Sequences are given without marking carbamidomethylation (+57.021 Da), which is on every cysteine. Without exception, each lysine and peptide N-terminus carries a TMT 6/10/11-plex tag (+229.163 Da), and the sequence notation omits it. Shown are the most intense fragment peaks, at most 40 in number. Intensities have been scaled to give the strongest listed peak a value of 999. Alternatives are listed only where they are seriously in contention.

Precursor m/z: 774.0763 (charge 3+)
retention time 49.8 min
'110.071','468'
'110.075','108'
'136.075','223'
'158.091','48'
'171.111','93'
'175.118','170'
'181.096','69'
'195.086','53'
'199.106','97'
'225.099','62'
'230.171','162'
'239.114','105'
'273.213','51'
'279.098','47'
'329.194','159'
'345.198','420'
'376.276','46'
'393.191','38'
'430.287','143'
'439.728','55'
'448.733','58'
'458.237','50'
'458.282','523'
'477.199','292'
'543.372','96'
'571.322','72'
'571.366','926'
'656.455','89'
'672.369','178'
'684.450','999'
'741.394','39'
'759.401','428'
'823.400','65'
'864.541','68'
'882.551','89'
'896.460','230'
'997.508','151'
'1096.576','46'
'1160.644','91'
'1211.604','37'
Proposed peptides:
1. DIILPTYDVTHSTLEAM[Oxidation]R | almost certain, 99%
Modified residues: oxidation on M17; Calculated mass: 2319.1983 Da; Mass error: +3.8 ppm; Matched intensity: 94%; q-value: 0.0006; Protein: Protein O-glucosyltransferase 3 (Poglut3, G5E897); Protein positions: 266-283; Organism: Mus musculus
Peaks accounted for: b4 = 684.450; b3 = 571.366; b2 = 458.282; immonium H = 110.071; y7-CH4SO = 759.401; b1 = 345.198; int PTYD = 477.199; y8-CH4SO = 896.460; immonium Y = 136.075; y6-CH4SO = 672.369; y1 = 175.118; tag ion = 230.171; y3-CH4SO = 329.194; y9-CH4SO = 997.508; a2 = 430.287; int TH = 239.114; int PT = 199.106; a3 = 543.372; int PT-CO = 171.111; b8 = 1160.644; b6 = 882.551; a4 = 656.455; y5-CH4SO = 571.322; int PT-H2O = 181.096; b6-H2O = 864.541; y7 = 823.400; int HS = 225.099; y4-CH4SO = 458.237; y1-NH3 = 158.091; int YD = 279.098; y10-CH4SO = 1096.576; y3 = 393.191; y11-CH4SO = 1211.604

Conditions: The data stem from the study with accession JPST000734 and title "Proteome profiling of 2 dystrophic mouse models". The biological material was derived from Mus musculus. Experimental condition: strain: C57BL/6 background; material: tibialis anterior muscle; health: mixed: healthy and Duchenne muscular dystrophy models; time: 80 weeks of age; multiplexed genotypes: wild type, mdx, mdx52 (3 mice each); fraction: IEF fraction 40. For digestion, trypsin was used. Acquisition details: instrument Q Exactive, fragmentation HCD.